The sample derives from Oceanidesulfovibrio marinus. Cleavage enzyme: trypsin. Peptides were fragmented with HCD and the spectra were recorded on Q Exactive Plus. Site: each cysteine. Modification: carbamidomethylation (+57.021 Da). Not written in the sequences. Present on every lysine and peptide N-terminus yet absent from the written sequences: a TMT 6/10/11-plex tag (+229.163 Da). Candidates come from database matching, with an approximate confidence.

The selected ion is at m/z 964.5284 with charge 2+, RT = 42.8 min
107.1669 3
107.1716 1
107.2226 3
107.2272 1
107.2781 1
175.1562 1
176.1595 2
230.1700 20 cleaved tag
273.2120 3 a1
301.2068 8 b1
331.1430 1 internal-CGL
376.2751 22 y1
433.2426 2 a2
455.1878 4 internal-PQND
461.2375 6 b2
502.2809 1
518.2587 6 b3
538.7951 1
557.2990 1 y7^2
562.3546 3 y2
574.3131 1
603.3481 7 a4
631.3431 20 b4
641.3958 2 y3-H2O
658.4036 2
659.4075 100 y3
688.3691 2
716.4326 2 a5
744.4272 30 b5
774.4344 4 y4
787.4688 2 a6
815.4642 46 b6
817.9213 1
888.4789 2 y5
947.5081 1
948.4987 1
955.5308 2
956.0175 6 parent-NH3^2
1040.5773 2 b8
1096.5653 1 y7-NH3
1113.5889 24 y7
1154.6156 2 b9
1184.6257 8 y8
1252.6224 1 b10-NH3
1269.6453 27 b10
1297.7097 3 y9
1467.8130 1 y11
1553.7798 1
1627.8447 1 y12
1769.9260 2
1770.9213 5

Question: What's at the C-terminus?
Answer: Lysine, i.e. K.

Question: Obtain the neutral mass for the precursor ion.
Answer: 1927.042 Da, which is the difference m/z − 1.00728 multiplied by 2.

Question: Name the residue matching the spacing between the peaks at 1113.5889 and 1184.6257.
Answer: The distance between the peaks is 71.0368, which fits the residue mass of alanine (A), 71.0371.

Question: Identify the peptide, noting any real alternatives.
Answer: ACGLLAPQNDPWK
Reliability: almost certain

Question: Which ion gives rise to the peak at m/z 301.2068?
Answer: Ion b1 is the peak at m/z 301.2068: the first residue (A), charge 1+.